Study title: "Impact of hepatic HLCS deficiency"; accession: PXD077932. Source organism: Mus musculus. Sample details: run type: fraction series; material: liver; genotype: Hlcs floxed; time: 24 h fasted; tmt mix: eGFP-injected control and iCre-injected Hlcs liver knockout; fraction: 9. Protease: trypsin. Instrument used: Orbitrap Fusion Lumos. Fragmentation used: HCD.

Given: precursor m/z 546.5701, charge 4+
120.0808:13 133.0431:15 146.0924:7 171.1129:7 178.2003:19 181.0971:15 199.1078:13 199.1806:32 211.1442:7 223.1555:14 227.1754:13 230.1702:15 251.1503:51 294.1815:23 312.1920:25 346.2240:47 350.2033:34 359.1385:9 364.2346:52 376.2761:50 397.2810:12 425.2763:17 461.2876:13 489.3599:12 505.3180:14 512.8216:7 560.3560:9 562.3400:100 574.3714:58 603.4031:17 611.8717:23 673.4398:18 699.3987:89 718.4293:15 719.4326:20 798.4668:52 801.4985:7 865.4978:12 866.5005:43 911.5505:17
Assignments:
- 376.2761: y(1)
- 505.3180: y(2)
- 562.3400: y(3)
- 699.3987: y(4)
- 350.2033: y(4)^2
- 798.4668: y(5)
- 911.5505: y(6)
- 512.8216: y(7)^2
- 611.8717: y(9)^2
- 251.1503: b(2)
- 364.2346: b(3)
- 461.2876: b(4)
- 574.3714: b(5)
- 673.4398: b(6)
- 801.4985: b(7)
- 346.2240: b(3)-H2O
- 223.1555: a(2)
- 171.1129: int(PT-CO)
- 181.0971: int(PT-H2O)
- 199.1078: int(PT)
- 199.1806: int(LL-CO)
- 211.1442: int(LP)
- 227.1754: int(LL)
- 294.1815: int(PTL-H2O)
- 312.1920: int(PTL)
- 359.1385: int(C[+57.0215]PT)
- 425.2763: int(PTLI)
- 133.0431: immonium C(cam)
- 230.1702: cleaved tag
Leading candidate: HLLPLVQC[+57.0215]PTLIVHGEK[+229.1629], probability 0.99
PTMs: carbamidomethylation on C8 and a TMT 6/10/11-plex tag on K17; Molecular formula: C97[13C]4H168N25[15N]O25S; Theoretical neutral mass: 2182.2499 Da; Error: +0.6 ppm; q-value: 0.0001; Residues whose order the peaks leave open: H1-L2, P9-T10